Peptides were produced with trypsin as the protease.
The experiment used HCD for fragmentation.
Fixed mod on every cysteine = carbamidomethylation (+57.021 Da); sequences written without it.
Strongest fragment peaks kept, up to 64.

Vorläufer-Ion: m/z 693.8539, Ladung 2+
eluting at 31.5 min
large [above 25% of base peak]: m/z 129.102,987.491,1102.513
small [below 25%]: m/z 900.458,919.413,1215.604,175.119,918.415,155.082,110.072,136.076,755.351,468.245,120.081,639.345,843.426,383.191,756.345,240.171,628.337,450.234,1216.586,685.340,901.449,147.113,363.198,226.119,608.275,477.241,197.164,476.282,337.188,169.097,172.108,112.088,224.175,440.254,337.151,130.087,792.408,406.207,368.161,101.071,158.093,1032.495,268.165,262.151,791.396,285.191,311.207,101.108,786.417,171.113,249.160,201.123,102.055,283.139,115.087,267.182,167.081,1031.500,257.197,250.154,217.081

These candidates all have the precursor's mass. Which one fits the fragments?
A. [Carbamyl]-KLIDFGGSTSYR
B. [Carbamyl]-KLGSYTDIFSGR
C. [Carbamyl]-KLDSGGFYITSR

The answer is C. The b and y ion matches total 5 for A, 5 for B and 13 for C.

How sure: 99%
Assigned peaks: 175.119 [y1]; 262.151 [y2]; 363.198 [y3]; 476.282 [y4]; 639.345 [y5]; 786.417 [y6]; 843.426 [y7]; 900.458 [y8]; 987.491 [y9]; 1102.513 [y10]; 1215.604 [y11]; 172.108 [b1]; 285.191 [b2]; 158.093 [y1-NH3]; 267.182 [b2-H2O]; 268.165 [b2-NH3]; 383.191 [b3-NH3]; 257.197 [a2]; 685.340 [prec-NH3++]; 368.161 [internal GFY]; 101.108 [imm(K)]; 112.088 [imm(R-NH3)]; 120.081 [imm(F)]; 136.076 [imm(Y)]